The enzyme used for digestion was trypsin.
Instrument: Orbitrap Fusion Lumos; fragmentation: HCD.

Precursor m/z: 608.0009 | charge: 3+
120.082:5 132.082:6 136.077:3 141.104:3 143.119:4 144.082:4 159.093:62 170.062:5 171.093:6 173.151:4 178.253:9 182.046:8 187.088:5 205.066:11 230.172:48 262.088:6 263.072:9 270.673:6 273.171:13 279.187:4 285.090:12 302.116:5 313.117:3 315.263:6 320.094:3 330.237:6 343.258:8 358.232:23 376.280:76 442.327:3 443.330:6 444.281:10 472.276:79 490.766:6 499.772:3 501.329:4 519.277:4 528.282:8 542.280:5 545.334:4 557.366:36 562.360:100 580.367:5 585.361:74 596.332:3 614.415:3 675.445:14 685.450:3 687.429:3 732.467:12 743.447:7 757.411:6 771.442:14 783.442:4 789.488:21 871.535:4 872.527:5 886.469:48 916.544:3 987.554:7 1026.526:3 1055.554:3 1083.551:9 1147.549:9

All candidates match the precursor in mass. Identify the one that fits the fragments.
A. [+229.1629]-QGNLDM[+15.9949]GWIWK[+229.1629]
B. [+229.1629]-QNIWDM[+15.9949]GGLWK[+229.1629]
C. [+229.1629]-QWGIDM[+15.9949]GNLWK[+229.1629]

B = [+229.1629]-QNIWDM[+15.9949]GGLWK[+229.1629]. Matched fragment ions of the b and y series: 6 for A, 11 for B and 6 for C.

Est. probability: 99%
Peak identities: 159.093 (imm(W)), 205.066 (int. M[+15.9949]G), 230.172 (intact tag), 262.088 (int. M[+15.9949]GG), 263.072 (int. DM[+15.9949]), 273.171 (y2-NH3++), 302.116 (int. WD), 320.094 (int. DM[+15.9949]G), 330.237 (a1), 358.232 (b1), 376.280 (y1), 444.281 (a2), 472.276 (b2), 545.334 (y2-NH3), 557.366 (a3), 562.360 (y2), 585.361 (b3), 675.445 (y3), 732.467 (y4), 743.447 (a4), 771.442 (b4), 789.488 (y5), 872.527 (y6-CH4SO), 886.469 (b5), 987.554 (y7-CH4SO), 1026.526 (b7-CH4SO), 1083.551 (b8-CH4SO), 1147.549 (b8)